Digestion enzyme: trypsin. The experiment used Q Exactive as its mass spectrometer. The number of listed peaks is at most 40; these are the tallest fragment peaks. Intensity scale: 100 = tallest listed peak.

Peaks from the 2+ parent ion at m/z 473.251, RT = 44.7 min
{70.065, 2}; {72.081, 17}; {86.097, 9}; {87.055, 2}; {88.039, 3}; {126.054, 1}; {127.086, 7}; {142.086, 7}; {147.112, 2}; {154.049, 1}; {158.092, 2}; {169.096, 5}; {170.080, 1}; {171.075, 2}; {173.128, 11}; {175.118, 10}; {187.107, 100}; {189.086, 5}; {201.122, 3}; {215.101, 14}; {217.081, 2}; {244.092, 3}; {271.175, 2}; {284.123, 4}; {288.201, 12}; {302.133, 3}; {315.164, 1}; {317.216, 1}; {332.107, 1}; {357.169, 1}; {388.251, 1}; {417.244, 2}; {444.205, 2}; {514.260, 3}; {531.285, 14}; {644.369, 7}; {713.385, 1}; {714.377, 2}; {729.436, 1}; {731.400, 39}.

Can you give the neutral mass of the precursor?
944.487 Da = 2 × (m/z − 1.00728).

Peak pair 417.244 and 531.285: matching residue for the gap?
The separation is 114.041, consistent with asparagine (N) at residue mass 114.043.

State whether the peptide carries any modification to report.
No, none.

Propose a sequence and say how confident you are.
DVSLNELR, very strong

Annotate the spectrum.
175.118 [y1], 288.201 [y2], 417.244 [y3], 531.285 [y4], 644.369 [y5], 731.400 [y6], 215.101 [b2], 302.133 [b3], 158.092 [y1-NH3], 271.175 [y2-NH3], 514.260 [y4-NH3], 713.385 [y6-H2O], 714.377 [y6-NH3], 284.123 [b3-H2O], 88.039 [a1], 187.107 [a2], 173.128 [SL-CO internal], 201.122 [SL internal], 244.092 [NE internal], 315.164 [SLN internal], 444.205 [SLNE internal], 72.081 [imm V], 86.097 [imm L/I], 87.055 [imm N]

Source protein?
N-acetyl-gamma-glutamyl-phosphate reductase (argC, A0A0K2GB54), residues 257 to 264.

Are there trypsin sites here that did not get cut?
There are none.

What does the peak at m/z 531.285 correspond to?
m/z 531.285 corresponds to y4, i.e. the last 4 residues (NELR), charge 1+.